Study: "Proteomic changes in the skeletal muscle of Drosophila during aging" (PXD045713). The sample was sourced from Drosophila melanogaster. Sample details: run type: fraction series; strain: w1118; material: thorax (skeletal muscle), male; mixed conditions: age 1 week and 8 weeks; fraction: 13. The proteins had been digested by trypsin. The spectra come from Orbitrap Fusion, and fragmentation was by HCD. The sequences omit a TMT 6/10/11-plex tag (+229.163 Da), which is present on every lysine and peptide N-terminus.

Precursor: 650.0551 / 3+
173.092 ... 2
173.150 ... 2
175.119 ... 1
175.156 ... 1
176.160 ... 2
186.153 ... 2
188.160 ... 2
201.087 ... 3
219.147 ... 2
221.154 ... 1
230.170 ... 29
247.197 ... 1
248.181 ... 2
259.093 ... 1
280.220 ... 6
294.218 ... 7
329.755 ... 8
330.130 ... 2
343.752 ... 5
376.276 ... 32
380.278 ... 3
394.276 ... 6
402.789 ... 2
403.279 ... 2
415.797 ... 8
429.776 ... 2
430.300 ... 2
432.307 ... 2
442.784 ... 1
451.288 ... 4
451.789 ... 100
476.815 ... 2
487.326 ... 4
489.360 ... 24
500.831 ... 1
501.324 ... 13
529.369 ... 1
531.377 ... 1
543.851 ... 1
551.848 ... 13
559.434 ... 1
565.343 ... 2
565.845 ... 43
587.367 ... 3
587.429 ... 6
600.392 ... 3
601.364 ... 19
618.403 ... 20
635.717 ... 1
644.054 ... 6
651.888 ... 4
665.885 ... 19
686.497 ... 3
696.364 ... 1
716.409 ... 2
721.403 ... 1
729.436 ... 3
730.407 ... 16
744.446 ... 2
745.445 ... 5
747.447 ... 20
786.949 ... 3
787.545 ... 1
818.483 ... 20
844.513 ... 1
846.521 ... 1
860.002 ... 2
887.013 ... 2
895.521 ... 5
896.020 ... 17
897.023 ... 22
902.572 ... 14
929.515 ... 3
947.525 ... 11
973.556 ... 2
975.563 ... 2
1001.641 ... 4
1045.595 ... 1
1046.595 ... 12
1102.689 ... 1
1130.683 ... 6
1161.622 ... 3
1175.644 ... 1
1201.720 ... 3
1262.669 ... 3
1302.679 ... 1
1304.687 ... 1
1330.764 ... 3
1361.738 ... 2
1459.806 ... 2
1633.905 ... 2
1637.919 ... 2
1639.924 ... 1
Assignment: KVTDVEAEELK
Conf.: 0.99
Other contenders: none
Formula: C78[13C]12H153N16[15N]3O27
Monoisotopic mass: 1947.1497 Da
Error: -3.2 ppm
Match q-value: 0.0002
Protein: Titin (sls, Q9I7U4)
Location: 15639-15649
Observed mass: 1947.143 Da
Assigned peaks:
* 173.09 = int EA-28
* 201.09 = int EA
* 230.17 = tag ion
* 259.09 = int EE
* 294.22 = b1^2+
* 330.13 = int EAE
* 343.75 = b2^2+
* 376.28 = y1
* 394.28 = b3^2+
* 442.78 = b4-18^2+
* 451.79 = b4^2+
* 489.36 = y2
* 501.32 = b5^2+
* 559.43 = a1
* 565.85 = b6^2+
* 587.43 = b1
* 600.39 = y3-18
* 601.36 = b7^2+
* 618.40 = y3
* 644.05 = precursor-18^3+
* 665.89 = b8^2+
* 686.50 = b2
* 721.40 = b9-18^2+
* 729.44 = y4-18
* 730.41 = b9^2+
* 747.45 = y4
* 786.95 = b10^2+
* 787.55 = b3
* 818.48 = y5
* 902.57 = b4
* 929.52 = y6-18
* 947.53 = y6
* 1001.64 = b5
* 1046.60 = y7
* 1102.69 = a6
* 1130.68 = b6
* 1161.62 = y8
* 1201.72 = b7
* 1262.67 = y9
* 1330.76 = b8
* 1361.74 = y10
* 1459.81 = b9